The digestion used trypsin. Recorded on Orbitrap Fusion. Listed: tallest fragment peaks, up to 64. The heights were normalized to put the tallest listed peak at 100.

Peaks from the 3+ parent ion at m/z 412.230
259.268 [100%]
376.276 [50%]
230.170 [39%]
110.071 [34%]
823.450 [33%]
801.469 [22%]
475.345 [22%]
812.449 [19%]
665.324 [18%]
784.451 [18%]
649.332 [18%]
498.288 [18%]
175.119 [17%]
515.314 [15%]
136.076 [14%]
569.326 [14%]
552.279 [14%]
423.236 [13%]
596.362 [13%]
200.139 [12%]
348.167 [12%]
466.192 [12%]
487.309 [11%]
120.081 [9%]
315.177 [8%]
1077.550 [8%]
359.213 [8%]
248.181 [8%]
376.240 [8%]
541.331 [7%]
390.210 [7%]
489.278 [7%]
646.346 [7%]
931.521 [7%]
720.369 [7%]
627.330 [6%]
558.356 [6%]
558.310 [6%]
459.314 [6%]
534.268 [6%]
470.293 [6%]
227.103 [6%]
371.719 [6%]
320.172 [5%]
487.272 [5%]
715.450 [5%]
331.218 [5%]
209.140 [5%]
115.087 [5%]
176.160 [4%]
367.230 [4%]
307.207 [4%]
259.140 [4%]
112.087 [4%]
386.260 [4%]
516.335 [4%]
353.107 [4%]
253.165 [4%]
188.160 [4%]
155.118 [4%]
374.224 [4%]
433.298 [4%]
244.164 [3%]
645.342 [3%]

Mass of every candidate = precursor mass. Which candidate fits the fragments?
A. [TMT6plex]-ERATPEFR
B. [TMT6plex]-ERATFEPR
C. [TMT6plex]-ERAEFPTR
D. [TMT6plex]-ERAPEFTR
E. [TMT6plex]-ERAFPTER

D fits best.

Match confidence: 99%
Explained peaks: 175.119 [y1 +R] | 423.236 [y3 +FT] | 552.279 [y4 +E] | 649.332 [y5 +P] | 720.369 [y6 +A] | 359.213 [b1 +[TMT6plex]-E] | 515.314 [b2 +R] | 812.449 [b5 +APE] | 259.140 [y2-17] | 534.268 [y4-18] | 498.288 [b2-17] | 569.326 [b3-17] | 331.218 [a1] | 558.356 [a3] | 784.451 [a5] | 112.087 [imm. R-17] | 120.081 [imm. F] | 230.170 [whole tag]